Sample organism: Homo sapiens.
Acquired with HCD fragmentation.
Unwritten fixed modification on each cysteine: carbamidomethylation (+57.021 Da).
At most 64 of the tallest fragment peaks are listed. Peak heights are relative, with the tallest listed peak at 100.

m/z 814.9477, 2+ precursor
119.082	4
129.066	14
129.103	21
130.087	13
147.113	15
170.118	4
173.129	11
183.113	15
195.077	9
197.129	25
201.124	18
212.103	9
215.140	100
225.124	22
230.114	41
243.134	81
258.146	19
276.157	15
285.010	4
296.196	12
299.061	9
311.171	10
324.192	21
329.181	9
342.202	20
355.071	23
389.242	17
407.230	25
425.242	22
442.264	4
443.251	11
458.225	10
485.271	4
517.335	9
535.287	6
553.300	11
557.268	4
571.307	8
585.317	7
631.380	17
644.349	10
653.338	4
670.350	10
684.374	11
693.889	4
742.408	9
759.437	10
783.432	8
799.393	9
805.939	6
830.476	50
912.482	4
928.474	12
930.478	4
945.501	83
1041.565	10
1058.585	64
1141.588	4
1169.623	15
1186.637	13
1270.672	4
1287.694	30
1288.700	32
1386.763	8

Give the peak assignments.
129.103,y1-H2O
130.087,y1-NH3
147.113,y1
173.129,internal VT-CO
183.113,internal VT-H2O
201.124,internal VT
212.103,internal TQ-H2O
215.140,a2
225.124,b2-H2O
230.114,internal TQ
243.134,b2
258.146,y2-H2O
276.157,y2
311.171,internal VTQ-H2O
324.192,b3-H2O
329.181,internal VTQ
342.202,b3
389.242,y3
407.230,y7-NH3(2+)
425.242,b4-H2O
442.264,internal IVTQ
443.251,b4
458.225,internal TQID
485.271,internal NKLE
517.335,y4
553.300,b5-H2O
571.307,b5
585.317,y10-NH3(2+)
631.380,y5
644.349,y11(2+)
693.889,y12(2+)
742.408,y6-NH3
759.437,y6
805.939,precursor-H2O(2+)
830.476,y7
928.474,y8-NH3
945.501,y8
1041.565,y9-NH3
1058.585,y9
1169.623,y10-NH3
1186.637,y10
1270.672,y11-NH3
1287.694,y11
1288.700,y11 iso1
1386.763,y12

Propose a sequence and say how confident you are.
EIVTQIDAQNKLEK - 99%

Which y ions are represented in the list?
y1, y2, y3, y4, y5, y6, y7, y8, y9, y10, y11 and y12.

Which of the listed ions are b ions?
b2, b3, b4 and b5.

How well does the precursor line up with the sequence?
The error is +1.7 ppm relative to the theoretical m/z of 814.9463.